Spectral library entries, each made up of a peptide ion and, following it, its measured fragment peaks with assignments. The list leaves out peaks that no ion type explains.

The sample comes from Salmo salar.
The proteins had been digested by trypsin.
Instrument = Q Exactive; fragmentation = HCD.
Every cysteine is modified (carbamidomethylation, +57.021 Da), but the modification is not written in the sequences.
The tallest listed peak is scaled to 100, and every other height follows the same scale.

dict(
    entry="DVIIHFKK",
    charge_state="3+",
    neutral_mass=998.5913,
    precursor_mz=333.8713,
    peaks={110.072: (22, "imm. H"), 120.081: (26, "imm. F"), 129.102: (35, "y(1)-H2O"), 130.086: (10, "y(1)-NH3"), 147.113: (13, "y(1)"), 187.108: (100, "a(2)"), 199.180: (32, "int II-CO"), 215.102: (6, "b(2)"), 227.176: (4, "int II"), 251.150: (11, "int IH"), 257.140: (9, "int HF-CO"), 257.197: (4, "y(2)-H2O"), 275.208: (9, "y(2)"), 276.171: (12, "int FK"), 280.171: (20, "y(4)(2+)"), 285.135: (24, "int HF"), 328.203: (2, "y(5)-NH3(2+)"), 336.713: (17, "y(5)(2+)"), 364.234: (7, "int IIH"), 393.256: (9, "y(6)(2+)"), 398.217: (5, "int IHF"), 405.253: (4, "y(3)-NH3"), 413.226: (5, "int HFK"), 422.276: (13, "y(3)"), 511.303: (2, "int IIHF"), 541.327: (4, "y(4)-H2O"), 559.335: (22, "y(4)"), 672.418: (6, "y(5)")}
)
Est. probability: 99%

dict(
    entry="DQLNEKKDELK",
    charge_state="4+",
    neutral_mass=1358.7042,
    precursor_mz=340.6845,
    peaks={102.055: (27, "imm. E"), 129.102: (100, "y(1)-H2O"), 130.086: (56, "y(1)-NH3"), 147.113: (65, "y(1)"), 216.098: (9, "a(2)"), 226.082: (14, "b(2)-H2O"), 244.093: (16, "b(2)"), 260.197: (36, "y(2)"), 335.186: (41, "y(8)(3+)"), 371.230: (12, "y(3)-H2O"), 372.881: (10, "y(9)(3+)"), 380.732: (18, "y(6)(2+)"), 436.248: (31, "y(7)-H2O(2+)"), 445.253: (14, "y(7)(2+)"), 493.762: (20, "y(8)-NH3(2+)"), 502.274: (28, "y(8)(2+)"), 504.267: (13, "y(4)"), 632.358: (10, "y(5)")}
)
Est. probability: 99%